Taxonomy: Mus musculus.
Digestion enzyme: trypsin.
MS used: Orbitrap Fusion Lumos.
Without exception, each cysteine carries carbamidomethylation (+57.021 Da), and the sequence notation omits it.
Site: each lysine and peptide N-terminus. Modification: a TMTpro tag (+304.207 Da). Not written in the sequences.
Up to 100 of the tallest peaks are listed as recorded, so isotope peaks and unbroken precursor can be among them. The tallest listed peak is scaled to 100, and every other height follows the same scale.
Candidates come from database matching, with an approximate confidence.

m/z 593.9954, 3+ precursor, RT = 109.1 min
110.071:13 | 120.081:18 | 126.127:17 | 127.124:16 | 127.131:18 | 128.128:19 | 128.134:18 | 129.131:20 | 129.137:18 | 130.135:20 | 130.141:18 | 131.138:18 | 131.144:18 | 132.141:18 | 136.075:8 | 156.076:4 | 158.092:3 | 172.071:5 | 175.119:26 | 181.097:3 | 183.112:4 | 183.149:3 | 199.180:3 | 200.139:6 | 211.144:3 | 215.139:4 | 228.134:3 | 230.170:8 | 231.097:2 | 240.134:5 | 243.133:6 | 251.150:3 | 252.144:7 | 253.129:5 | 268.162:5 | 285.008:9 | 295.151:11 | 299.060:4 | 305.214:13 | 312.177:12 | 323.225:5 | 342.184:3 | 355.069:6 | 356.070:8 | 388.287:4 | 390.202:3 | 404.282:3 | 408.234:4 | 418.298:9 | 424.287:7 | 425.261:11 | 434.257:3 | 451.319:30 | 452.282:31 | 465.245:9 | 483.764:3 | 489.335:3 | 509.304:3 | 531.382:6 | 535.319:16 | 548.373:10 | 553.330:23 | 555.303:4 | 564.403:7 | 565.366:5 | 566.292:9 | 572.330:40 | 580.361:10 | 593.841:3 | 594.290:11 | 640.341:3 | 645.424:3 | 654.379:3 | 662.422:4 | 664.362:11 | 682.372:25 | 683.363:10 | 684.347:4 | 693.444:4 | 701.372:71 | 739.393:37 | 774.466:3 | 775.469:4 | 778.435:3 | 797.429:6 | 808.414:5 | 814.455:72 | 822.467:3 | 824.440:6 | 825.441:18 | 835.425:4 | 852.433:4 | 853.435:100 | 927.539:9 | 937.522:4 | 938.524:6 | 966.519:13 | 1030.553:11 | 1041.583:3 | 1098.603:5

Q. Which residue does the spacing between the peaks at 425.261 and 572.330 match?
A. The spacing comes out at 147.069. That corresponds to phenylalanine (F), residue mass 147.068.

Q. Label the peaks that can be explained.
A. 110.071 [imm(H)], 120.081 [imm(F)], 126.127 [reporter], 127.124 [reporter], 127.131 [reporter], 128.128 [reporter], 128.134 [reporter], 129.131 [reporter], 129.137 [reporter], 130.135 [reporter], 130.141 [reporter], 131.138 [reporter], 131.144 [reporter], 132.141 [reporter], 158.092 [y1-NH3], 172.071 [internal GN], 175.119 [y1], 200.139 [internal NI-CO], 215.139 [internal LE-CO], 228.134 [internal NI], 231.097 [internal TE], 243.133 [internal LE], 251.150 [internal LH], 295.151 [y2-NH3], 305.214 [tag ion], 312.177 [y2], 342.184 [y5-H2O²⁺], 390.202 [internal LEF], 408.234 [y3-NH3], 424.287 [a1], 425.261 [y3], 452.282 [b1], 535.319 [b2-H2O], 553.330 [b2], 555.303 [y4-NH3], 572.330 [y4], 654.379 [a3], 664.362 [b3-H2O], 682.372 [b3], 683.363 [y5-H2O], 684.347 [y5-NH3], 701.372 [y5], 739.393 [b4], 797.429 [y6-NH3], 814.455 [y6], 825.441 [a5], 835.425 [b5-H2O], 853.435 [b5], 927.539 [y7], 938.524 [a6], 966.519 [b6], 1041.583 [y8], 1098.603 [y9]

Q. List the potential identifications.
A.
  FTEGNILEFLHR - confident, 99%